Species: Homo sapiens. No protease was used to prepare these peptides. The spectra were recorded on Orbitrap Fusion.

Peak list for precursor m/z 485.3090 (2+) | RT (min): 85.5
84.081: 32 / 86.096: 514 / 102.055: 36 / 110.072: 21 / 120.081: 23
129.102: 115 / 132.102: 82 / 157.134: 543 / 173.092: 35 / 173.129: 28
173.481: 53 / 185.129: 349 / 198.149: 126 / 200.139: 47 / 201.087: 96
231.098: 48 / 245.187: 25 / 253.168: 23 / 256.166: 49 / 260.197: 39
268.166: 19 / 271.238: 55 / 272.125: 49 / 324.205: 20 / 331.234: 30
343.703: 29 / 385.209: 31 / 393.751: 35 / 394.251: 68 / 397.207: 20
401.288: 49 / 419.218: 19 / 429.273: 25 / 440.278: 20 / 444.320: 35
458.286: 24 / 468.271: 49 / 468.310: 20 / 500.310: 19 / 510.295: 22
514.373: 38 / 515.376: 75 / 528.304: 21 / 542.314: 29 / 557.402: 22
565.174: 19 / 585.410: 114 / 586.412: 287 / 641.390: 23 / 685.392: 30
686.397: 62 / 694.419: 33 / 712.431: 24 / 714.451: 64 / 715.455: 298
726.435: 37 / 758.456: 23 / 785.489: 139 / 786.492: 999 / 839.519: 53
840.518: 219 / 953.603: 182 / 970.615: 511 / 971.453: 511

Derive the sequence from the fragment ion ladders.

Since the precursor at m/z 485.3090 has charge 2+, its neutral mass is 968.603 Da.

y series (read from the C-terminus; start 19.018, water plus a proton):
y1 132.102: +113.084 = L/I
y2 245.187: +113.085 = L/I
y3 401.288: +156.101 = R
y4 514.373: +113.085 = L/I
y5 585.410: +71.037 = A
y6 714.451: +129.041 = E
y7 785.489: +71.038 = A
From the last y ion to the whole peptide (MH+): 184.12 = a mass that would fit A + L/I

The b series is read from the N-terminus and starts from a proton (1.007):
b2 185.129: +184.122 = a mass that would fit A + L/I
b3 256.166: +71.037 = A
b4 385.209: +129.043 = E

From these steps alone: (184.122 Da)AEALRLL. Each L may be isoleucine.

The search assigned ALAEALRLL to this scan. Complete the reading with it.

- AL: calculated 184.121, observed 184.122
The peptide's calculated mass is 968.602 Da.

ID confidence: 99%
Peak annotations: a2 157.134 | L/I immonium 86.096 | b2 185.129 | y7 785.489 | y5 585.410 | y1 132.102 | y6 714.451 | b3 256.166 | int AEA 272.125 | y3 401.288 | y4 514.373 | E immonium 102.055 | b4 385.209 | y2 245.187